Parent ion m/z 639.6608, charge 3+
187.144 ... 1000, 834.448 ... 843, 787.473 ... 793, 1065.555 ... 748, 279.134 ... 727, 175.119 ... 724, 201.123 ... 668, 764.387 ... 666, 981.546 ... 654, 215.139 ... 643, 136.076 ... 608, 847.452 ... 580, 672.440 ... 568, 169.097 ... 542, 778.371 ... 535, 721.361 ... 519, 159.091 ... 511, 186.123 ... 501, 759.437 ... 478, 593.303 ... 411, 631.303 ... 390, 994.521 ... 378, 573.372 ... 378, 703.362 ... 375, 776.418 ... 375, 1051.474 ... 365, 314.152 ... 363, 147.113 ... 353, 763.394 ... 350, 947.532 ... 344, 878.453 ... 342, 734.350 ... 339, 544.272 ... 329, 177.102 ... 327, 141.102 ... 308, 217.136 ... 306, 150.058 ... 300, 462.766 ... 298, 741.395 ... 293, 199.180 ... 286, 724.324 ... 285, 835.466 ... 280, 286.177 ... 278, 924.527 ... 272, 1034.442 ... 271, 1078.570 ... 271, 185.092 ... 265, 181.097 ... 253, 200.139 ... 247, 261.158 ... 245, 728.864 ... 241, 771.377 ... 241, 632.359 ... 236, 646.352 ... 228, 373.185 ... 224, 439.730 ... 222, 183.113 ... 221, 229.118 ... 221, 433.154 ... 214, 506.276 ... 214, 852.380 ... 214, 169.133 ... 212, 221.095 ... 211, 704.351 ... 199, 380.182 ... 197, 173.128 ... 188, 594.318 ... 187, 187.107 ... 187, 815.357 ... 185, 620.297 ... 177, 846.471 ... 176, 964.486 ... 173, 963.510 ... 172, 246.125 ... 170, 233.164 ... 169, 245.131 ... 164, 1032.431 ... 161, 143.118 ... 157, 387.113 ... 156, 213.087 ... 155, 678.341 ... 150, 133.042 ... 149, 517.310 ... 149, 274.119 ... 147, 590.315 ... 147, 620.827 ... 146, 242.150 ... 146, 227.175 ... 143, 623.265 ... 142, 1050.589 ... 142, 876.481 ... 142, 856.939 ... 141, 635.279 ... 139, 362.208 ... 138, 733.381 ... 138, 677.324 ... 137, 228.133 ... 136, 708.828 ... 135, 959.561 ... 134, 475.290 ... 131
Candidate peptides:
1. GFK(cam)ATDC(cam)VGHDVATLLR	likely
2. (cam)-GFKATDC(cam)VGHDVATLLR	long shot
Protein: Hexokinase-1 (Hk1, P17710)
Position in protein: 678-694
Organism: Mus musculus
Precursor neutral mass: 1915.961 Da
Annotation (first sequence): y7 (787.473) | y1 (175.119) | y14++ (764.387) | y9 (981.546) | y6 (672.440) | y5 (573.372) | a2 (177.102) | y8++ (462.766) | y8 (924.527) | y13++ (728.864) | b3-NH3 (373.185) | y12++ (678.341) | imm C(cam) (133.042) | y11++ (620.827) | b11++ (623.265) | y15++ (856.939) | b6 (677.324)

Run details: The material is from Mus musculus. The sample: genotype: wild type. The digesting enzyme was trypsin. Instrument: Q Exactive Plus, HCD.